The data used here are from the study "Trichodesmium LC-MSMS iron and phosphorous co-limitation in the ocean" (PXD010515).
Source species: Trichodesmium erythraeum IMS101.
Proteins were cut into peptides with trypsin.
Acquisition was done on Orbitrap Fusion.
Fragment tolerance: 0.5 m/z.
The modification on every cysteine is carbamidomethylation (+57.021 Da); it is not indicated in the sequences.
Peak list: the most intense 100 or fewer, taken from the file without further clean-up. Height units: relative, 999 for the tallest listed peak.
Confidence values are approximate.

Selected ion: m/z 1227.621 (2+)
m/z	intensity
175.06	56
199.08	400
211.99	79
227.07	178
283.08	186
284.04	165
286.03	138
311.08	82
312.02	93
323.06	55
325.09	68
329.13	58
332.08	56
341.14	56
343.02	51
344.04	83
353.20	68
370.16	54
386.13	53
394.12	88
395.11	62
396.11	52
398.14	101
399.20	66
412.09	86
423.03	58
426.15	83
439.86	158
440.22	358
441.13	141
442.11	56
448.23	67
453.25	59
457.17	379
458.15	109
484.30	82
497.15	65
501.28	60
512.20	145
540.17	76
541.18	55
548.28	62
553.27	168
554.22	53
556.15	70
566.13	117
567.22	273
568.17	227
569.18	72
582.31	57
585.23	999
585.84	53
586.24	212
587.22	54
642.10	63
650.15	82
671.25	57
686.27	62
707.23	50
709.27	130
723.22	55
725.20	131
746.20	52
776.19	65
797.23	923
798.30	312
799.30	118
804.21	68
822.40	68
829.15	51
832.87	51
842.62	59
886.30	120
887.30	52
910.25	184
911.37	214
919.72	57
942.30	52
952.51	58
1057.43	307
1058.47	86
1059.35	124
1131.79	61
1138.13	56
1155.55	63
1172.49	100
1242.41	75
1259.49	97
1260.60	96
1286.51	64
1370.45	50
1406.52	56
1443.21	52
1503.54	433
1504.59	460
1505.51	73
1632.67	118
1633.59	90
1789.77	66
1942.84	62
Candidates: {"IIGLDPGGVEPFSDFLPDQPNAR": "almost certain, 99%"}
Calculated monoisotopic mass: 2453.2227 Da
Backbone bonds with an ion: 14 of 22
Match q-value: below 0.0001
Neutral mass: 2453.227 Da
Order not fixed by the main ion series: G3-D5, P6-G8, P17-D18, P20-A22
Interpreted peaks: 175.06 (y1), 199.08 (a2), 227.07 (b2), 343.02 (y3-NH3), 440.22 (y4-NH3), 441.13 (y4-NH3 iso1), 457.17 (y4), 458.15 (y4 iso1), 484.30 (a5), 512.20 (b5), 567.22 (y5-H2O), 585.23 (y5), 723.22 (b8), 797.23 (y7), 798.30 (y7 iso1), 822.40 (b9), 910.25 (y8), 1057.43 (y9), 1058.47 (y9 iso1), 1172.49 (y10), 1242.41 (y11-NH3), 1259.49 (y11), 1260.60 (y11 iso1), 1406.52 (y12), 1503.54 (y13), 1504.59 (y13 iso1), 1632.67 (y14), 1633.59 (y14 iso1), 1942.84 (y18)